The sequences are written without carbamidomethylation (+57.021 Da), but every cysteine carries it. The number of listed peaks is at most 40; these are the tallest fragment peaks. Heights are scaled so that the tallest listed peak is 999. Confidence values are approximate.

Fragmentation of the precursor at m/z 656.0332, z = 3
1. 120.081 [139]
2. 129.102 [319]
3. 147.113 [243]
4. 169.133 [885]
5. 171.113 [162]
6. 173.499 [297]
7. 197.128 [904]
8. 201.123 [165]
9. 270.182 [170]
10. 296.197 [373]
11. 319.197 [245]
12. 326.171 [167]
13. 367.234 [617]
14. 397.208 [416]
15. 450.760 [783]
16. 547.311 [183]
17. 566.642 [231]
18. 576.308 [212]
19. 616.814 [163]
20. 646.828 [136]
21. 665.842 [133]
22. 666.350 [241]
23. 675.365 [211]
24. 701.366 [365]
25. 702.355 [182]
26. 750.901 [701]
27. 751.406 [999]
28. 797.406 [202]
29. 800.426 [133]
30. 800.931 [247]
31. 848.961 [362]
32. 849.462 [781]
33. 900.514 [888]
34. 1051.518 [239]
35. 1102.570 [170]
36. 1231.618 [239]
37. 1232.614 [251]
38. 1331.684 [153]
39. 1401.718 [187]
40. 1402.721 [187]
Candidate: VGIPVVAVESDPKQLDTAK
P(correct): 0.99
Molecular formula: C87H148N22O29; Mass error: -0.2 ppm; Backbone bonds with an ion: 12 of 18; Protein: Peroxisomal bifunctional enzyme (Ehhadh, Q9DBM2); Residues: 317-335; Taxon: Mus musculus; Stretches of unproven order: V1-I3, S10-D11, P12-K13, L15-D16, T17-A18
Assignments:
1. 120.081 [139] ?
2. 129.102 [319] a2
3. 147.113 [243] y1
4. 169.133 [885] internal-PV-CO
5. 171.113 [162] internal-GI
6. 173.499 [297] ?
7. 197.128 [904] internal-PV
8. 201.123 [165] y2-NH3
9. 270.182 [170] b3
10. 296.197 [373] internal-PVV
11. 319.197 [245] y3
12. 326.171 [167] ?
13. 367.234 [617] b4
14. 397.208 [416] ?
15. 450.760 [783] y8++
16. 547.311 [183] y5
17. 566.642 [231] ?
18. 576.308 [212] ?
19. 616.814 [163] ?
20. 646.828 [136] ?
21. 665.842 [133] y12++
22. 666.350 [241] ?
23. 675.365 [211] y6
24. 701.366 [365] y13++
25. 702.355 [182] ?
26. 750.901 [701] y14++
27. 751.406 [999] y14++ 13C
28. 797.406 [202] ?
29. 800.426 [133] y15++
30. 800.931 [247] y15++ 13C
31. 848.961 [362] y16++
32. 849.462 [781] ?
33. 900.514 [888] y8
34. 1051.518 [239] ?
35. 1102.570 [170] y10
36. 1231.618 [239] y11
37. 1232.614 [251] y11 13C
38. 1331.684 [153] ?
39. 1401.718 [187] y13
40. 1402.721 [187] y13 13C

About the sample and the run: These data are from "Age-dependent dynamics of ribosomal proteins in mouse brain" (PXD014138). The sample material stems from Mus musculus. The study examines how ribosomal protein composition changes with age in mouse brain tissues (cerebellum, hippocampus, cortex) compared with liver. Monosomes and polysomes were isolated at juvenile, young adult and mature adult ages and their proteins quantified by LC-MS/MS. Only one run is present, which appears to be a spectral library acquisition. Sample conditions: strain: CD-1 IGS. Protein cleavage by trypsin. MS instrument: Orbitrap Fusion.